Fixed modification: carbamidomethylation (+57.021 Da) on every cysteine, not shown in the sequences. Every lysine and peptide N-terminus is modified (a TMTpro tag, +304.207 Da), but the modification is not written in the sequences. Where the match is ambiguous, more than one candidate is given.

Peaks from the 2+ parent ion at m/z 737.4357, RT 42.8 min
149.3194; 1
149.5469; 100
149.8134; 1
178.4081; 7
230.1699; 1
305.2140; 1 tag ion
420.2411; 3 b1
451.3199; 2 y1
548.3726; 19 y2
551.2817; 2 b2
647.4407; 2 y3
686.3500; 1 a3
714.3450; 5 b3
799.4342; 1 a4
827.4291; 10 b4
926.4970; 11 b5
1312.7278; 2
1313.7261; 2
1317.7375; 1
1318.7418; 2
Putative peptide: DMYLVPK
Chance of being right: 0.99
Modified residues: only the fixed ones; Monoisotopic mass: 1472.8558 Da; Precursor mass error: +0.7 ppm; Matched intensity: 33%; Organism: Homo sapiens; Neutral mass: 1472.857 Da; Residues whose order the peaks leave open: none

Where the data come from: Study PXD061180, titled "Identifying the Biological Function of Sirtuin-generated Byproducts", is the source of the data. The sample was sourced from Homo sapiens. Sample conditions: strain: HCT116; material: cell lysate; extract: soluble fraction after 48-58 °C heat gradient; multiplexed treatments: water control, O-acetyl-ADP-ribose, ADP-ribose, nicotinamide, NAD, AMP (1 mM each). enzyme=trypsin. MS/MS on Orbitrap Fusion Lumos, fragmentation by HCD.